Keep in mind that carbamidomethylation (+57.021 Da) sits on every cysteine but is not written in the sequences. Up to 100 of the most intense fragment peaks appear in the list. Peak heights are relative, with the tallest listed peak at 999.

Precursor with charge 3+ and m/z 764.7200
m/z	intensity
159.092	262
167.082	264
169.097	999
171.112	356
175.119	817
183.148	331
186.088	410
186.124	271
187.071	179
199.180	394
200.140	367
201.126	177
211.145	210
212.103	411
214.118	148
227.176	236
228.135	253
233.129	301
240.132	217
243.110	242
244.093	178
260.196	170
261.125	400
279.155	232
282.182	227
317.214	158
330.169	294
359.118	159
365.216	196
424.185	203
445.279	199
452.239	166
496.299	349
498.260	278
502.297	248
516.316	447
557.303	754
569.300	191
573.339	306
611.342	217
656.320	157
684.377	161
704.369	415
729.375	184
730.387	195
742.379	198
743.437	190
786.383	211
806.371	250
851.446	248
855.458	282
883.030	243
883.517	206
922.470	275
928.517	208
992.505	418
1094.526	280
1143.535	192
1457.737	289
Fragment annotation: 175.119 (y1); 557.303 (y5); 279.155 (y5²⁺); 704.369 (y6); 851.446 (y7); 922.470 (y8); 1094.526 (y10); 227.176 (b2); 199.180 (a2); 244.093 (internal-GDA)
Best hit: LIVTEIDADVEGDAFFPAVDR
How sure: 90%
Other possibilities: nothing close
PTMs: none | Error: +2.6 ppm | Share of listed intensity explained: 23% | Bond coverage: 7 of 20 | Protein's organism: Cupriavidus metallidurans | Neutral mass: 2291.138 Da

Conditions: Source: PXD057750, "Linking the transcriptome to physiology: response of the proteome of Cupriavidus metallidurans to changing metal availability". Biological source: Cupriavidus metallidurans CH34. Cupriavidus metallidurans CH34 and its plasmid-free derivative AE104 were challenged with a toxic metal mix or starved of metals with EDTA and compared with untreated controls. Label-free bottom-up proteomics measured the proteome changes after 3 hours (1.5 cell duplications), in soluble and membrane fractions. Conditions of this sample: medium: Tris-buffered mineral salt medium with sodium gluconate. The proteins underwent trypsin digestion. Instrument: Orbitrap Exploris 480; fragmentation: HCD.